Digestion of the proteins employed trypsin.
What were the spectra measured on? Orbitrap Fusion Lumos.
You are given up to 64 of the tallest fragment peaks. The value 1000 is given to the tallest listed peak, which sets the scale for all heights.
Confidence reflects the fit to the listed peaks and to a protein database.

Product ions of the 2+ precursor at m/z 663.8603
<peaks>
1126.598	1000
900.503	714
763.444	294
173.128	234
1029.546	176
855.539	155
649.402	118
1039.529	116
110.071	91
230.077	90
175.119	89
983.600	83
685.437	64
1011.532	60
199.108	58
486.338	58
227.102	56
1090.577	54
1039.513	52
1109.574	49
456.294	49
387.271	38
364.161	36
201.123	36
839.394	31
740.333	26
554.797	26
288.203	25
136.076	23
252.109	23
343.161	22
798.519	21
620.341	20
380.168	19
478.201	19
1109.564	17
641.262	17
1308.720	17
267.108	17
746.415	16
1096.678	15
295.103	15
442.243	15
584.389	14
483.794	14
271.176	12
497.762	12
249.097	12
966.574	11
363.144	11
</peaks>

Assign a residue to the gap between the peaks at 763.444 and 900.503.
A difference of 137.059 is observed; it matches histidine (H), residue mass 137.059.

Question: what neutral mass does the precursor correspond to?
The calculation (m/z − 1.00728) × 2 returns 1325.706 Da.

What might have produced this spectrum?
SLPEHNYVVLR
ID confidence: 0.99

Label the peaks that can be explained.
y1 +R (175.119), y2 +L (288.203), y3 +V (387.271), y4 +V (486.338), y5 +Y (649.402), y6 +N (763.444), y7 +H (900.503), y8 +E (1029.546), y9 +P (1126.598), y10++ +L (620.341), b2 +SL (201.123), b9 (1039.513), y2-NH3 (271.176), y6-NH3 (746.415), y7-NH3++ (442.243), y8-H2O (1011.532), y9-NH3 (1109.574), y9-H2O++ (554.797), a2 (173.128), internal PE-CO (199.108), internal PE (227.102), internal EH-H2O (249.097), internal HN (252.109), internal EH (267.108), internal PEH (364.161), internal PEHN (478.201), internal PEHNY (641.262), internal PEHNYV (740.333), H immonium (110.071), Y immonium (136.076)

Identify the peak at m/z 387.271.
The ion y3 gives the peak at m/z 387.271; it corresponds to the last 3 residues (VLR), charge 1+.

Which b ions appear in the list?
b2 and b9.